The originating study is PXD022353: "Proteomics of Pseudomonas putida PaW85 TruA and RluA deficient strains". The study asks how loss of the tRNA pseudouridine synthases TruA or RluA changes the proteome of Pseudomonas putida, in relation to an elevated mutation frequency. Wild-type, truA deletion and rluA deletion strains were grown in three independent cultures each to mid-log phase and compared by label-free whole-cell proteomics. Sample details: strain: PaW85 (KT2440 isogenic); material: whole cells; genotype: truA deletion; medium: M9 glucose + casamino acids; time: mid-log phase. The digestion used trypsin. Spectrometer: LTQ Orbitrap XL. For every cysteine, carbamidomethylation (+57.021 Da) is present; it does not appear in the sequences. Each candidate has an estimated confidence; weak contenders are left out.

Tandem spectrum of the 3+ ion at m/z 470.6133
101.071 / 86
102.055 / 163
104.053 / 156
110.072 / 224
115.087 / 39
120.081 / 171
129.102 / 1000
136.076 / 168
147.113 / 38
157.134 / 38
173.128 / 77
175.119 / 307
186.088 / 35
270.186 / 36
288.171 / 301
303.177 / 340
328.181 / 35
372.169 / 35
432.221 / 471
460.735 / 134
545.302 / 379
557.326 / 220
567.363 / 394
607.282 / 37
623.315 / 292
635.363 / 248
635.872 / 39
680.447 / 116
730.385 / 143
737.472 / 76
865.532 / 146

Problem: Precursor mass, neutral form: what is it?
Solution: Mass (neutral) 1408.818 Da, computed as (m/z − 1.00728) × 3.

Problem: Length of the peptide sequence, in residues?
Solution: 13 residues.

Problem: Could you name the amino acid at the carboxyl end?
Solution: Arginine, R.

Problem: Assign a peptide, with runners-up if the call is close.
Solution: LSRPLIGQLEAGR
Chance of being right: 99%

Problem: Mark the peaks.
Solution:
imm(Q)	101.07
imm(E)	102.06
a(2)	173.13
y(1)	175.12
GQ internal	186.09
y(3)	303.18
y(6)-H2O++	328.18
y(4)	432.22
y(5)	545.30
b(5)	567.36
b(6)	680.45
y(7)	730.39
b(7)	737.47
b(8)	865.53

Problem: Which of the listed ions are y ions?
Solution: y1, y3, y4, y5 and y7.

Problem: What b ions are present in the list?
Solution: b5, b6, b7 and b8.

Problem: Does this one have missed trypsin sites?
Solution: No site was missed.